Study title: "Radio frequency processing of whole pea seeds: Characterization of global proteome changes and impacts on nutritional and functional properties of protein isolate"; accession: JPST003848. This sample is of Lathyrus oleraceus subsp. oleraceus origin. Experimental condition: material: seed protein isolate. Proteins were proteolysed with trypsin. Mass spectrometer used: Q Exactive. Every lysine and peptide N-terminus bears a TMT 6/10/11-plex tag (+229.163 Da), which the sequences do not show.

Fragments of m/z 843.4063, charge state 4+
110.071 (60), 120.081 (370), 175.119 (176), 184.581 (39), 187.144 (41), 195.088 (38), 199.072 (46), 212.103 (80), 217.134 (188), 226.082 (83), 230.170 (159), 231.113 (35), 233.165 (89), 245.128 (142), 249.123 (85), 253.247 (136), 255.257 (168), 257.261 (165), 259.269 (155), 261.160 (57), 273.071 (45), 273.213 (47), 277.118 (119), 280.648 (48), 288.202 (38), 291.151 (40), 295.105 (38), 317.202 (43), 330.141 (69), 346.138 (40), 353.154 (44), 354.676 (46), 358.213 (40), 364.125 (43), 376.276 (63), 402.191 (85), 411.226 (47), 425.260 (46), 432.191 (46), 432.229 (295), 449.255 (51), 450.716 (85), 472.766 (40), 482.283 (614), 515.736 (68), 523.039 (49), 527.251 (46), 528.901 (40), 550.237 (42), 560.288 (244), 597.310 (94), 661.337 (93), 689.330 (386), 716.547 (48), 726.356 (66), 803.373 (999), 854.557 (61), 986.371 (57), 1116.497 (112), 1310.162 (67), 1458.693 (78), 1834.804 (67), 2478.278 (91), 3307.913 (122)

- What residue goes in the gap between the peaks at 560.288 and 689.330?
  The distance between the peaks is 129.042, which fits the residue mass of glutamate (E), 129.043.

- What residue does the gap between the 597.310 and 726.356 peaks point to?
  The peaks are 129.046 apart, matching glutamate (E) with residue mass 129.043.

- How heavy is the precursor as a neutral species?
  3369.596 Da, from (m/z − 1.00728) × 4.

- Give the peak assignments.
  y1 at 175.119; y2 at 288.202; y3 at 425.260; y4 at 482.283; y5 at 597.310; y6 at 726.356; y9 at 1116.497; y12 at 1458.693; b1 at 317.202; b2 at 432.229; b3 at 560.288; b4 at 689.330; b5 at 803.373; y6-H2O++ at 354.676; a4 at 661.337; GH internal at 195.088; NP internal at 212.103; PF-CO internal at 217.134; FI-CO internal at 233.165; PF internal at 245.128; FE-CO internal at 249.123; FI internal at 261.160; FE internal at 277.118; SNQ internal at 330.141; PFI internal at 358.213; Imm-H at 110.071; Imm-F at 120.081; intact tag at 230.170

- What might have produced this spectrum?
  SDQENPFIFESNQFQTLFENEN(+0.98)GHIR
How sure: 0.99

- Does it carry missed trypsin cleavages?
  No missed sites.

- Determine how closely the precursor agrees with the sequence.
  The computed m/z is 843.4008; the error is therefore +6.5 ppm.

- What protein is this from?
  Cupin type-1 domain-containing protein (KIW84_056028, A0A9D4X1R0, Pisum sativum), residues 30 to 55.

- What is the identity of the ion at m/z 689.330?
  The peak at m/z 689.330 is b4: the first 4 residues (SDQE), charge 1+.